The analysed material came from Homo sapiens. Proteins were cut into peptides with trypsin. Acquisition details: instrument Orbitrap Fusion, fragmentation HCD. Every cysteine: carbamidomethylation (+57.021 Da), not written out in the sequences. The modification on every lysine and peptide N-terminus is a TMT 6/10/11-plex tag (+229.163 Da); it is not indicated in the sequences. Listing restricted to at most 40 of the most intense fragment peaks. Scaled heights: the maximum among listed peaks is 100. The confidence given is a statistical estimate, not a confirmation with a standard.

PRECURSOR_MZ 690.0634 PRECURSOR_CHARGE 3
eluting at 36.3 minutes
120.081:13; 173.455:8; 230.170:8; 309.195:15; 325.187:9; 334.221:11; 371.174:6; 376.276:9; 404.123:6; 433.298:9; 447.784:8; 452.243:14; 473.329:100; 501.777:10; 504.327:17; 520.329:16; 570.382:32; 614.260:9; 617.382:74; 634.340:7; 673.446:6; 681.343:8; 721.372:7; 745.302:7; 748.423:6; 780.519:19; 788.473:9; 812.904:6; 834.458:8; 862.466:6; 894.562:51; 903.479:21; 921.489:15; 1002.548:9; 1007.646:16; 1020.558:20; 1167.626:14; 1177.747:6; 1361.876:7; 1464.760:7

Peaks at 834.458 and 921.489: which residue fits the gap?
The residue matching the gap of 87.031 is serine (S), residue mass 87.032.

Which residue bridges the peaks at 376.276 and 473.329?
The residue mass of proline (P) is 97.053, which matches the gap of 97.053.

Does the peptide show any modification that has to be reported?
No, none to report.

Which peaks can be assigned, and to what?
376.276: y1
473.329: y2
673.446: y4
788.473: y5
634.340: b3
721.372: b4
834.458: b5
921.489: b6
1020.558: b7
1167.626: b8
903.479: b6-H2O
1002.548: b7-H2O
1464.760: b11-H2O
120.081: imm(F)
230.170: cleaved tag

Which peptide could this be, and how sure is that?
EFQSLSVFIDSIPK
Estimated confidence: near certain, 99%
Other contenders: none

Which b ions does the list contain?
b3, b4, b5, b6, b7 and b8.

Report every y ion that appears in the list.
y1, y2, y4 and y5.

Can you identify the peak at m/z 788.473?
m/z 788.473, ion y5, the last 5 residues (DSIPK), charge 1+.

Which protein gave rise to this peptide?
Enkurin (ENKUR, Q8TC29), residues 210 to 223.